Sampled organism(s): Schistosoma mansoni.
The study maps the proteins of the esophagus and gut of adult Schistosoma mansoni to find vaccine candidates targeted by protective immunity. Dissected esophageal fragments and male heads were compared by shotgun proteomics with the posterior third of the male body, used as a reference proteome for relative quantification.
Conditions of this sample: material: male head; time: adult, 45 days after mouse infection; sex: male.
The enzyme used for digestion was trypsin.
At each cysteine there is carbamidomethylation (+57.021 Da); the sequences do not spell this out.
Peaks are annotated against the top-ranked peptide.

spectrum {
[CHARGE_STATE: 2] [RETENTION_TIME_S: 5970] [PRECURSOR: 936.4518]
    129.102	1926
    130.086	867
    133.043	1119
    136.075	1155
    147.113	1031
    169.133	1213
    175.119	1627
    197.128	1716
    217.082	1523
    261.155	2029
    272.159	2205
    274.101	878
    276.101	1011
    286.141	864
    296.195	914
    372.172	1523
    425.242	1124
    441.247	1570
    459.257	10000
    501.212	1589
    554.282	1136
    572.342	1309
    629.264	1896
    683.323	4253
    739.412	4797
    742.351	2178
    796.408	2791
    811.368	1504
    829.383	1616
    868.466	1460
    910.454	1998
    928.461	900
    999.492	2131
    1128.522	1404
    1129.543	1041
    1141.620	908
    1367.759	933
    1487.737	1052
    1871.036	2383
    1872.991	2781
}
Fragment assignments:
mz,ion
147.11,y1 +K
261.16,y2 +N
459.26,y4 +PT
572.34,y5 +I
1367.76,y12
217.08,b2 +TN[Deamidated]
274.10,b3 +G
129.10,y1-18
130.09,y1-17
441.25,y4-18
296.20,PVV internal
425.24,PVVE internal
554.28,PVVEE internal
683.32,PVVEEE internal
133.04,C(cam) immonium
Proposed peptide: TN[Deamidated]GCAPVVEEEIIPTNK
Confidence: high, 90%
PTMs: deamidation on N2; Precursor error: -4.9 ppm; Cleavages seen: 7 of 16; Source protein: LLGL domain-containing protein (A0A5K4FD99); Position in protein: 1327-1343; Organism: Schistosoma mansoni; Order taken from the database: T1-N2, C4-A5, P6-I12, P14-T15